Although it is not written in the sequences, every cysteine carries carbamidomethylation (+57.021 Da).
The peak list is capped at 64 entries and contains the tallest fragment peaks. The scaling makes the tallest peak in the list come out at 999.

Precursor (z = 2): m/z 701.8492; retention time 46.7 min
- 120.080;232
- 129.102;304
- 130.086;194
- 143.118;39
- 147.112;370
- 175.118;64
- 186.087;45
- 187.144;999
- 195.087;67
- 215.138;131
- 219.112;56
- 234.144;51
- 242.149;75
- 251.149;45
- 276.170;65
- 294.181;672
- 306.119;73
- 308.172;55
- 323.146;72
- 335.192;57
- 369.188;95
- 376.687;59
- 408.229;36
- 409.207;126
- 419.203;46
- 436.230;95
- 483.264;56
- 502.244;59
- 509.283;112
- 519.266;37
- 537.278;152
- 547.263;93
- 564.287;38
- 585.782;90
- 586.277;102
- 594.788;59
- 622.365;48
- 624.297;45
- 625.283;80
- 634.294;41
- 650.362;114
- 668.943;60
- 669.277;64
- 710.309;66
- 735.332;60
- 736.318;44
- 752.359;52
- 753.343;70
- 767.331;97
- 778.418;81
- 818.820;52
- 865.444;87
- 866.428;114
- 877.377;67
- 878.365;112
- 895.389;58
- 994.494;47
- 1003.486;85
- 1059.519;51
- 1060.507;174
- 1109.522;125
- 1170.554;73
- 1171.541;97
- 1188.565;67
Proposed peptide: TIQGHLQSEN[+0.9840]FK
Estimated probability: 0.99
Mods: deamidation on N10; Theoretical neutral mass: 1401.6888 Da; Precursor mass error: -3.6 ppm; Share of listed intensity explained: 78%; Bond coverage: 10 of 11; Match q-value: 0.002; Measured neutral mass: 1401.684 Da
Fragment matches: 120.08 [F immonium] | 129.10 [y1-H2O] | 130.09 [y1-NH3] | 147.11 [y1] | 186.09 [QG internal] | 187.14 [a2] | 195.09 [GH internal] | 215.14 [b2] | 242.15 [IQ internal] | 251.15 [HL internal] | 276.17 [y2-H2O] | 294.18 [y2] | 308.17 [GHL internal] | 323.15 [QGH internal] | 409.21 [y3] | 436.23 [IQGH internal] | 502.24 [y8²⁺] | 509.28 [a5] | 519.27 [b5-H2O] | 537.28 [b5] | 585.78 [y10-H2O²⁺] | 586.28 [y10-NH3²⁺] | 594.79 [y10²⁺] | 622.37 [a6] | 625.28 [y5] | 650.36 [b6] | 735.33 [y6-H2O] | 736.32 [y6-NH3] | 753.34 [y6] | 778.42 [b7] | 865.44 [b8] | 866.43 [y7] | 994.49 [b9] | 1003.49 [y8] | 1060.51 [y9] | 1109.52 [b10] | 1170.55 [y10-H2O] | 1171.54 [y10-NH3] | 1188.57 [y10]

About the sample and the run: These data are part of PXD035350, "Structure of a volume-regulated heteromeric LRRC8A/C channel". Species in the dataset: Homo sapiens and Mus musculus. Peptides were generated by digestion with trypsin. Analysis was carried out on Orbitrap Exploris 480.